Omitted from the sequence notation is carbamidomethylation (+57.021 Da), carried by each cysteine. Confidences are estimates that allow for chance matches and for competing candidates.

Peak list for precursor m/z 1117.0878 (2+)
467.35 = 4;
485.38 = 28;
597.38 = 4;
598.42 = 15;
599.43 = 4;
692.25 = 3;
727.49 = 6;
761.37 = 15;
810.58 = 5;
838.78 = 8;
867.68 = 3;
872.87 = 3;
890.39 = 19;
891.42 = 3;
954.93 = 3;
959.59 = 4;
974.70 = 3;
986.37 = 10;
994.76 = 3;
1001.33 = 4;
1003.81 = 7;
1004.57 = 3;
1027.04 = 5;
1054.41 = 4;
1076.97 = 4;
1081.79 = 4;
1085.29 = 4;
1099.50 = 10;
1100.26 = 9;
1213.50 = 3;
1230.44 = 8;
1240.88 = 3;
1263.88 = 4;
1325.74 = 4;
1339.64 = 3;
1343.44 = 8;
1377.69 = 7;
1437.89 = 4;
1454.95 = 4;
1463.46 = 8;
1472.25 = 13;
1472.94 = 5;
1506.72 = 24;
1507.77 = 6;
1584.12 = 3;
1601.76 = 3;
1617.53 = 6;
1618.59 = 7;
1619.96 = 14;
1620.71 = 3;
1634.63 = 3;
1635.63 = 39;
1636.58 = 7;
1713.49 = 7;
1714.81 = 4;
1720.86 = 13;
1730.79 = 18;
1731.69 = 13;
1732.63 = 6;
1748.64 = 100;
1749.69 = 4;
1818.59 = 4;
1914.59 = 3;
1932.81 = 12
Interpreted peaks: [(485.38, "y5"), (598.42, "y6 +L"), (761.37, "y7 +Y"), (890.39, "y8 +E"), (1377.69, "y12"), (1506.72, "y13 +E"), (1619.96, "y14 +L"), (810.58, "y14 2+"), (1720.86, "y15 +T"), (727.49, "b7"), (1230.44, "b11"), (1635.63, "b14 +IEY"), (1748.64, "b15 +L"), (1932.81, "b17 +PS"), (467.35, "y5-H2O"), (986.37, "y9-NH3"), (1601.76, "y14-H2O"), (597.38, "b6-NH3"), (1213.50, "b11-NH3"), (1325.74, "b12-H2O"), (1730.79, "b15-H2O"), (1099.50, "b10-H2O or y10-NH3"), (599.43, "y6 13C"), (891.42, "y8 13C"), (1507.77, "y13 13C"), (1636.58, "b14 13C"), (1731.69, "b15-H2O 13C"), (1749.69, "b15 13C")]
Interpretation: NIGVETLENM[Oxidation]IIEYLPSPGK
ID confidence: 0.90
Mods: oxidation on M10
Elemental formula: C99H161N23O33S
Theoretical neutral mass: 2232.1348 Da
Precursor mass error: +11.8 ppm
Bond coverage: 10 of 19
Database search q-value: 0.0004
Neutral mass: 2232.161 Da
Specificity: one end was not made by the enzyme
Residues whose order the peaks leave open: N1-E5, N9-I11, P16-S17, P18-K20

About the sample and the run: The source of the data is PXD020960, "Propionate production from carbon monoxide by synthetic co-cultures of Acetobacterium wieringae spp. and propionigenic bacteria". Organisms in this study: Acetobacterium wieringae and Anaerotignum neopropionicum DSM 3847. Experimental condition: strain: Acetobacterium wieringae strain JM + Anaerotignum neopropionicum DSM 3847; material: cell pellet; treatment: carbon monoxide with 20 mM acetate; medium: basal medium with 1 mM formate, 0.1 g/L yeast extract, 20 mM acetate, CO/N2/CO2 (50:30:20) headspace; time: day 4; extract: SDS lysate, in-gel trypsin digest; fraction: gel slice 1. Proteins were proteolysed with trypsin. MS2 spectra: CID, acquired on LTQ Orbitrap. The fragment scans are low resolution (about ±0.5 m/z).